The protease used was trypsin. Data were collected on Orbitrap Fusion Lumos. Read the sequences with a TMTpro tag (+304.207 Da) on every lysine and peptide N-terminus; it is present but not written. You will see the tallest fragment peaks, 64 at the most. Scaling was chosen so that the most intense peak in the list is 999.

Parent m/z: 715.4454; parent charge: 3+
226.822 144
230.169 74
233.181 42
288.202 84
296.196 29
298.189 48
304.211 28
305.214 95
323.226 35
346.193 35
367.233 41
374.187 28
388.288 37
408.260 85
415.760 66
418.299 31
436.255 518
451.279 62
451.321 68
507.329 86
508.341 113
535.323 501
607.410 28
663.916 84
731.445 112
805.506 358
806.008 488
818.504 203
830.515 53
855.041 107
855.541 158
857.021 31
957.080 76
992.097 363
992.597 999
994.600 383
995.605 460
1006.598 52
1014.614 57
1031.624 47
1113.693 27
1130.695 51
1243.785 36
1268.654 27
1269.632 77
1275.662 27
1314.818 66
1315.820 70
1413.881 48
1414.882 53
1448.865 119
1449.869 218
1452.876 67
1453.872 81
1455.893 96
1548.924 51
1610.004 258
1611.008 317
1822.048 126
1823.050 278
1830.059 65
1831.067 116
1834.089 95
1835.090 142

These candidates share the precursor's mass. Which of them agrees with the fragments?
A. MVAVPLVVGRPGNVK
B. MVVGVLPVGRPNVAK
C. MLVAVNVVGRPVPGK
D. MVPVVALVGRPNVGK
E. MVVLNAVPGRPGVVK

D
For the b and y ions, the match counts are 12 for A, 6 for B, 9 for C, 19 for D and 8 for E.

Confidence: very strong
Matched peaks:
451.32  y1 +K
508.34  y2 +G
607.41  y3 +V
304.21  y3++
818.50  y5 +PN
1031.62  y7 +GR
1130.70  y8 +V
1243.79  y9 +L
1314.82  y10 +A
1413.88  y11 +V
1610.00  y13 +PV
805.51  y13++
855.04  y14++ +V
436.26  b1 +M
535.32  b2 +V
731.45  b4 +PV
830.52  b5 +V
1113.69  b8 +ALV
663.92  b10++ +GR
408.26  a1
507.33  a2
296.20  internal VPV
367.23  internal PVVA
305.21  tag ion
806.01  y13++ isotope
855.54  y14++ isotope
1315.82  y10 isotope
1414.88  y11 isotope
1611.01  y13 isotope